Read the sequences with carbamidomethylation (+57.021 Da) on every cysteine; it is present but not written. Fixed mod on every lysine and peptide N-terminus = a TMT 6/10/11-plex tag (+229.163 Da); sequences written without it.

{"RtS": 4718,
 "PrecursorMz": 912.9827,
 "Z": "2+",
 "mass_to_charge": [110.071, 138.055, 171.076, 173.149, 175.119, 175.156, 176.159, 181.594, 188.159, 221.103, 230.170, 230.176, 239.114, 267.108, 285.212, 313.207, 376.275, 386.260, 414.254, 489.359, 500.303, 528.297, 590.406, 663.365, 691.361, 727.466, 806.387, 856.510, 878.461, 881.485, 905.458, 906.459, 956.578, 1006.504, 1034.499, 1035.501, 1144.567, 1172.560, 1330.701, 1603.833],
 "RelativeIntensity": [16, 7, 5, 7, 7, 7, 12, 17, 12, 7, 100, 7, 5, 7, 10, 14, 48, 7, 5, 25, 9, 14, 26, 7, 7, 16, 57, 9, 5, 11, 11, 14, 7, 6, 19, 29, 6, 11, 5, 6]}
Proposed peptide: M[Oxidation]TNYDVEHTIK [99%]
Molecular formula: C74[13C]8H131N17[15N]2O25S; Calculated mass: 1823.9493 Da; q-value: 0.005; Stretches of unproven order: M1-V6
Peak annotations:
110.071  Imm-H
230.170  intact tag
376.275  y1
414.254  b2-CH4SO
489.359  y2
528.297  b3-CH4SO
590.406  y3
691.361  b4-CH4SO
727.466  y4
806.387  b5-CH4SO
856.510  y5
905.458  b6-CH4SO
1034.499  b7-CH4SO

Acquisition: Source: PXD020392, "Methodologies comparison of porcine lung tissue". Sample: Sus scrofa domesticus. Conditions of this sample: material: lung tissue; tmt mix: control and hydrogen sulfide inhalation lung samples; fraction: fraction 4. Digestion protease: trypsin. For these measurements the instrument was Orbitrap Fusion Lumos and fragmentation was done by HCD.